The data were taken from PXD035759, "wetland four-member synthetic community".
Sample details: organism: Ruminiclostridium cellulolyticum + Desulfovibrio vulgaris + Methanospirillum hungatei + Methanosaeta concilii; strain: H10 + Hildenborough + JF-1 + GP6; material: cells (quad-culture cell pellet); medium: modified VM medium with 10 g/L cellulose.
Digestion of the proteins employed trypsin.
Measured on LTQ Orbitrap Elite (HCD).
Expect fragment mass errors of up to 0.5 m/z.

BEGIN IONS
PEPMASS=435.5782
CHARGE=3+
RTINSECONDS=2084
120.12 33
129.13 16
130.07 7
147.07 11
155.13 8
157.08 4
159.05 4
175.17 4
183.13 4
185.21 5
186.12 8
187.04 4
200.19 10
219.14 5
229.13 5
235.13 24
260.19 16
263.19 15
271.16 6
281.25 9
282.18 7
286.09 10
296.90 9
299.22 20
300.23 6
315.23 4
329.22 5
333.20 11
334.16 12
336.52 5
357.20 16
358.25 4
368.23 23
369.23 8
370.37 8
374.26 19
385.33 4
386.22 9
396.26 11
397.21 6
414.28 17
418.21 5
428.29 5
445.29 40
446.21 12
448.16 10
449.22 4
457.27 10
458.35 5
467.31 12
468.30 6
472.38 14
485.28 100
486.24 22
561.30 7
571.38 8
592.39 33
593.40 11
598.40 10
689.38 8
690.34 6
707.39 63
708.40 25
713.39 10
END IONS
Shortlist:
* KAVDAIDFANLK - 99%
Modifications: none; Chemical formula: C59H97N15O18; Monoisotopic mass: 1303.7136 Da; Intensity explained: 66%; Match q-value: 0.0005; Protein: cellulase (Ccel_0286, B8I593); Measured neutral mass: 1303.713 Da; Cleavage: one end was not made by the enzyme
Assigned peaks: imm. F (120.12), y1-H2O (129.13), y1 (147.07), b2-NH3 (183.13), b2 (200.19), y2 (260.19), a3 (271.16), b3-H2O (281.25), y5 2+ (296.90), b3 (299.22), b7 2+ or y3-NH3 (357.20), y3 (374.26), a4 (386.22), b4-H2O (396.26), b4 (414.28), y4-NH3 (428.29), y4 (445.29), a5 or b9-H2O 2+ (457.27), b5-H2O (467.31), b5 (485.28), b5 13C (486.24), y5 (592.39), y5 13C (593.40), b6 (598.40), y6-H2O (689.38), y6 (707.39), y6 13C (708.40), b7 (713.39)